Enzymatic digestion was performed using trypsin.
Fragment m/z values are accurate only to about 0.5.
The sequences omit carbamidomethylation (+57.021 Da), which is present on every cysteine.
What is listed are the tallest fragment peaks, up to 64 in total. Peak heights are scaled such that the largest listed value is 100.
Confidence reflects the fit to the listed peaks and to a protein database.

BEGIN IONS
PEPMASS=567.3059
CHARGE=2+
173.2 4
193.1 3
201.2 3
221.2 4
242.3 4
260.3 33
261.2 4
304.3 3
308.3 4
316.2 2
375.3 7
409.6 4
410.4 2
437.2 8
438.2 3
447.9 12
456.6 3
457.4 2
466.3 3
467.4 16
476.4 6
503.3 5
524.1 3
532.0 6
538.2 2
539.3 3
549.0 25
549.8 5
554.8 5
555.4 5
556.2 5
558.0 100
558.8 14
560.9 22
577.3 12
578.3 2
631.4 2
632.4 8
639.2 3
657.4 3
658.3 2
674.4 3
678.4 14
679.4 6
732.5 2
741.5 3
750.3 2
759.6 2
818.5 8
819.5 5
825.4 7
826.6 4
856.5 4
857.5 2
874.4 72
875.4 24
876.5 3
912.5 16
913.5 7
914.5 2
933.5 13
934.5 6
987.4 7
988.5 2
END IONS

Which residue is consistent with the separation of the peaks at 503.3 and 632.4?
The residue matching the gap of 129.1 is glutamate (E), residue mass 129.0.

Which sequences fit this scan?
SLDSVEKDLK
Estimated confidence: 99%

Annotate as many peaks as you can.
260.3	y_2
503.3	y_4
632.4	y_5
818.5	y_7
933.5	y_8
467.4	y_8^2+
201.2	b_2
316.2	b_3
631.4	b_6
874.4	b_8
987.4	b_9
242.3	y_2-18
741.5	b_7-18
173.2	a_2
558.0	prec-18^2+
819.5	y_7 isotope
875.4	b_8 isotope
934.5	y_8 isotope
988.5	b_9 isotope